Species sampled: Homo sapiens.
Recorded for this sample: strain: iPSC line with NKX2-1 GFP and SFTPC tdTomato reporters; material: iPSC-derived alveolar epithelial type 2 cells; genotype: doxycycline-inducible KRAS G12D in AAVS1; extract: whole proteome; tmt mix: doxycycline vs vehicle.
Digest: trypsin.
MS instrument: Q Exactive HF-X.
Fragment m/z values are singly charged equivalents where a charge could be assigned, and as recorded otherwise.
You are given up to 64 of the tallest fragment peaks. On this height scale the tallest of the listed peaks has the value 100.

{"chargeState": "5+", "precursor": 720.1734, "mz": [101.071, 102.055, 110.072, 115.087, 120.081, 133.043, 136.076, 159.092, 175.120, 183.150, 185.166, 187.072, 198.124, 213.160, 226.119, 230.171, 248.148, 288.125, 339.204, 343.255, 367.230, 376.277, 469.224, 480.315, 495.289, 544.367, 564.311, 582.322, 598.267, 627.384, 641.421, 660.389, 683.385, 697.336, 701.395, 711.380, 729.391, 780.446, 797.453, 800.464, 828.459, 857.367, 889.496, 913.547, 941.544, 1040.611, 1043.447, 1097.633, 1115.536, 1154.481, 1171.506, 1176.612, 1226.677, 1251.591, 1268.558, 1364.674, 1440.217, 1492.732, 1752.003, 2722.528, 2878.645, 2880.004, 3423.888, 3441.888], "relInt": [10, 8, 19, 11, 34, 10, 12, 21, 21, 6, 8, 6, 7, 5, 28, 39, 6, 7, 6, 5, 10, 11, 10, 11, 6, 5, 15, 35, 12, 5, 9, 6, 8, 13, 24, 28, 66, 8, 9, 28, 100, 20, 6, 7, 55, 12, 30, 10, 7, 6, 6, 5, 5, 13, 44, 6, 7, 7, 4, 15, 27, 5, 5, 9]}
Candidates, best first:
* (+229.16)-HQSFVLVGETGSGK(+229.16)TTQIPQWC(+57.02)VEYMR	confident
Mods: a TMT 6/10/11-plex tag on the N-terminus, a TMT 6/10/11-plex tag on K14 and carbamidomethylation on C22; Formula: C154[13C]8H252N40[15N]2O46S2; Theoretical neutral mass: 3595.8321 Da; Share of listed intensity explained: 79%; Cleavages seen: 17 of 26; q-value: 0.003; Protein: ATP-dependent RNA helicase DHX15 (DHX15, O43143); Location: 153-179; Precursor neutral mass: 3595.831 Da
Fragment annotation: 101.071 = immonium Q | 102.055 = immonium E | 110.072 = immonium H | 120.081 = immonium F | 133.043 = immonium C(cam) | 136.076 = immonium Y | 159.092 = immonium W | 175.120 = y1 | 185.166 = int(VL-CO) | 187.072 = int(GE) | 198.124 = int(PQ-CO) | 213.160 = int(VL) | 226.119 = int(PQ) | 230.171 = whole tag | 248.148 = b2^2 | 288.125 = int(GET) | 339.204 = int(QIP) | 367.230 = b1 | 469.224 = y3 | 495.289 = b2 | 564.311 = b3-H2O | 582.322 = b3 | 598.267 = y4 | 697.336 = y5 | 701.395 = a4 | 711.380 = b4-H2O | 729.391 = b4 | 800.464 = a5 | 828.459 = b5 | 857.367 = y6 | 913.547 = a6 | 941.544 = b6 | 1040.611 = b7 | 1043.447 = y7 | 1097.633 = b8 | 1154.481 = y8-NH3 | 1171.506 = y8 | 1226.677 = b9 | 1268.558 = y9